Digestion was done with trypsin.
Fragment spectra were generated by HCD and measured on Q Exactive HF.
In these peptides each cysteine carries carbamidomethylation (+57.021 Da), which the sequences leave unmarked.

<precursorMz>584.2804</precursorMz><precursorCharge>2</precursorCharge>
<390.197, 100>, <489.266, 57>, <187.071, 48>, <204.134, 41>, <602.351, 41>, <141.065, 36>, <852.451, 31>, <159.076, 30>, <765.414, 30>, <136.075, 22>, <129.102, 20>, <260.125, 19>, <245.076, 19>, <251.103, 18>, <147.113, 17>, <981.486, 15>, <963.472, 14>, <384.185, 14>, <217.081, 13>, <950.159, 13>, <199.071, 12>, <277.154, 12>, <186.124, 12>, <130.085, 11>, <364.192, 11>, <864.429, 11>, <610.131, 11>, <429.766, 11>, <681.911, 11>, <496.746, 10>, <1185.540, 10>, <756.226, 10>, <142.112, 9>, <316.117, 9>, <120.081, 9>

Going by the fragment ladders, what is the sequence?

The precursor at m/z 584.2804 with charge 2+ has a neutral mass of 1166.546 Da.

Reading from the C-terminal end, the y series starts at water plus a proton (19.018):
y1 147.113: +128.095 = K
y2 204.134: +57.021 = G
y ion 390.197: +186.063 = possibly W, or A + D, or E + G (order not shown)
y ion 489.266: +99.069 = V
y ion 602.351: +113.085 = L/I
y ion 765.414: +163.063 = Y
y ion 852.451: +87.037 = S
y ion 981.486: +129.035 = E
Step from the last y ion to MH+: 186.07 = possibly W, or A + D, or E + G (order not shown)

b ions: N-terminus first, starting mass one proton (1.007):
b ion 187.071: +186.064 = possibly W, or A + D, or E + G (order not shown)
b ion 316.117: +129.046 = E

The steps fix <186.064>ESYLV<186.063>GK, where a mass stands for residues that they leave open. Each L may be isoleucine.

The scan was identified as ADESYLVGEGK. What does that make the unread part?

- AD: calculated 186.064, observed 186.064
- GE: calculated 186.064, observed 186.063
The peptide's calculated mass is 1166.546 Da.

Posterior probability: 99%
Ions assigned: 129.102 = y1-H2O, 130.085 = y1-NH3, 136.075 = imm. Y, 147.113 = y1, 159.076 = a2, 186.124 = y2-H2O, 187.071 = b2, 199.071 = internal ES-H2O, 204.134 = y2, 217.081 = internal ES, 245.076 = internal DE, 251.103 = internal SY, 277.154 = internal YL, 316.117 = b3, 390.197 = y4, 489.266 = y5, 602.351 = y6, 765.414 = y7, 852.451 = y8, 963.472 = y9-H2O, 981.486 = y9